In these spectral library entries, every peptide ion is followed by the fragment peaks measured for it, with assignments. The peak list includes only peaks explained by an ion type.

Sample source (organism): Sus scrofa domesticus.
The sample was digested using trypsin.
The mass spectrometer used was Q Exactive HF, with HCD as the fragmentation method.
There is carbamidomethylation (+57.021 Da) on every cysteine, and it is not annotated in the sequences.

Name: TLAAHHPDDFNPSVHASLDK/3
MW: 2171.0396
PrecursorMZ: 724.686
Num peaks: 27
110.072 62 H immonium
120.081 12 F immonium
129.103 14 y1-H2O
130.086 13 y1-NH3
147.113 14 y1
187.144 100 a2
215.139 28 b2
280.140 17 int(AAH)
286.176 10 b3
417.199 18 int(AAHH)
462.256 18 y4
466.275 10 a5
477.255 21 y9^2
479.723 15 b9^2
494.267 14 b5
533.294 19 y5
553.257 8 b10^2
603.332 13 a6
610.279 12 b11^2
631.331 26 b6
670.355 32 y6
769.418 11 y7
856.454 14 y8
953.504 45 y9
958.432 11 b9
1219.539 11 b11
1541.706 10 y14
Conf.: 0.99